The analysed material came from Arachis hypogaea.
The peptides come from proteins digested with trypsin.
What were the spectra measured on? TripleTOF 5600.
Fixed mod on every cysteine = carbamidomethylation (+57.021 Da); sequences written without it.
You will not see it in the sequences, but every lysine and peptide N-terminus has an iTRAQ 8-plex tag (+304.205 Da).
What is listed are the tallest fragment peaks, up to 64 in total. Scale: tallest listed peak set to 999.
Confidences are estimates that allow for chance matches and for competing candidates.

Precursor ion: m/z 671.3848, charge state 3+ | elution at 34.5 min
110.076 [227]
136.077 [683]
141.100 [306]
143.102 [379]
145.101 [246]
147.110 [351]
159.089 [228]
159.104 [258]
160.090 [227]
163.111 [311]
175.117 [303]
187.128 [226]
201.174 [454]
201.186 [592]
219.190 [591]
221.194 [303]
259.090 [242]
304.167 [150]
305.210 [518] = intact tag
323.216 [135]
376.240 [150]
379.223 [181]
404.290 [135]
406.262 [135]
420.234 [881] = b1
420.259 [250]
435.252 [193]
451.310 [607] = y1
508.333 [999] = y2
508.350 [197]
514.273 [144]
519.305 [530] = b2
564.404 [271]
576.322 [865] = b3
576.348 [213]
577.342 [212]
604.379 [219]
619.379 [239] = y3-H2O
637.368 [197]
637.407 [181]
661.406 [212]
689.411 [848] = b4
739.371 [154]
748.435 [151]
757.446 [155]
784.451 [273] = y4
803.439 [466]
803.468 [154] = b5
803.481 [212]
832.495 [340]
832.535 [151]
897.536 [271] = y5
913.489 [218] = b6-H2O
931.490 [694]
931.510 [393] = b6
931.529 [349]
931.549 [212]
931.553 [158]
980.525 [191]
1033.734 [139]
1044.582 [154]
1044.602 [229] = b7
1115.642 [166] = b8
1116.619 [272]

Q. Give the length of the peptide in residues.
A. It contains 13 residues.

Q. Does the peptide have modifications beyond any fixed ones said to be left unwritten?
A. No, there is none to report.

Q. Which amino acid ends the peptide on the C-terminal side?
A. Lysine, K.

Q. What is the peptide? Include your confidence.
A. DVGLNQIALFEGK - secure

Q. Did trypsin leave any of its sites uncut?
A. None were missed.

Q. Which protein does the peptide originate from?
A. 1,3-beta-glucan synthase (Ahy_A03g014009, A0A445DWY8), residues 1436 to 1448; number of other genes with the same peptide: 1.

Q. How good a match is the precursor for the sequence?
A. That is an error of -11.8 ppm, since the calculated m/z is 671.3927.

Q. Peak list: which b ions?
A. b1, b2, b3, b4, b5, b6, b7 and b8.